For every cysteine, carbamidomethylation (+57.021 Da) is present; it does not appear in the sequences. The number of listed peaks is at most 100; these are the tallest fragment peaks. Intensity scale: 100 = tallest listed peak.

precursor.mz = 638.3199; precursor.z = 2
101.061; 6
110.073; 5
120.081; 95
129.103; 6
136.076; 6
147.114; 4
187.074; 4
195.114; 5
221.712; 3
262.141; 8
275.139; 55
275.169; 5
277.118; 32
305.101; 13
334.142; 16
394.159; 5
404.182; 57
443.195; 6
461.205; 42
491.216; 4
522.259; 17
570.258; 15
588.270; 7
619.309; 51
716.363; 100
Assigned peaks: y1 (147.114), y2 (262.141), y4 (522.259), y5 (619.309), y6 (716.363), b2 (275.139), b3 (404.182), b4 (461.205), y1-H2O (129.103), b4-H2O (443.195), internal EG (187.074), internal PP (195.114), internal FE (277.118), internal FEG (334.142), internal PPPYD (570.258), imm F (120.081), imm Y (136.076)
Ranked matches: {"[Formyl]-VFEGVPPPYDK": "90%"}
Monoisotopic mass: 1274.6183 Da
Error: +5.4 ppm
Matched intensity: 92%
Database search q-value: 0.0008
Taxon: Sordaria macrospora
Measured neutral mass: 1274.625 Da
Order not shown by the fragments: V1-F2, P8-Y9

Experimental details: Source organism: Sordaria macrospora. Sample details: genotype: wild type; medium: SWG medium. Proteins were proteolysed with trypsin. Fragmentation was carried out by HCD, with Q Exactive HF as the instrument.